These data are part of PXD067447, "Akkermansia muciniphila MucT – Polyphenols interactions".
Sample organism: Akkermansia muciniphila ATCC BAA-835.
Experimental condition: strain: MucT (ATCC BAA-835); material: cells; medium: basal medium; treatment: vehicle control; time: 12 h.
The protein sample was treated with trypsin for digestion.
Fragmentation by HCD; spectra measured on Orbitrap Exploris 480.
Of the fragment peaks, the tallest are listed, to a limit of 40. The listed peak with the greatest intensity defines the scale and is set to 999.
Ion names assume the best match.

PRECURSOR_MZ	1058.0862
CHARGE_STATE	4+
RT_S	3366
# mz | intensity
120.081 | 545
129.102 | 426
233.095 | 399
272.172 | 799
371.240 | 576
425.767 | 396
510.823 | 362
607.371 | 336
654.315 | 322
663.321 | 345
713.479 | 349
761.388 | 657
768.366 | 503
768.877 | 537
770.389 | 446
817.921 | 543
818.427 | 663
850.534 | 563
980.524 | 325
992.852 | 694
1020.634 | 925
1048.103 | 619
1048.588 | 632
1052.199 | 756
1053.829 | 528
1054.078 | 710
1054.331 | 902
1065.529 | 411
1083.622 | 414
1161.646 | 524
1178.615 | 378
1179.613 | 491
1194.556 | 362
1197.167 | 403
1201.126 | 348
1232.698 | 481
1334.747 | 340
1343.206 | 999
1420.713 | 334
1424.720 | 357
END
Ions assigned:
mz,ion
1343.206,b26++
1020.634,y9
1054.331,prec-NH3++++ 13C2
1054.078,prec-NH3++++ 13C
818.427,b15-NH3++
761.388,b14-H2O++
1048.103,y19++
850.534,y7
817.921,b15-H2O++
1053.829,prec-NH3++++
1161.646,y22++
1232.698,y24++
770.389,b14++
1083.622,y20++
1197.167,y23++
425.767,y7++
510.823,y9++
713.479,y6
1201.126,b23++
663.321,b12++
1420.713,b13-H2O
654.315,b12-H2O++
First choice: NAENLEAERLNALTLLAAGVAHEIGNPLNSIGLHLQLLAR
Posterior probability: 0.65
Other possibilities: NAENIEAERLNALTLLAAGVAHEIGNPLNSIGLHLQLLAR, probability 0.25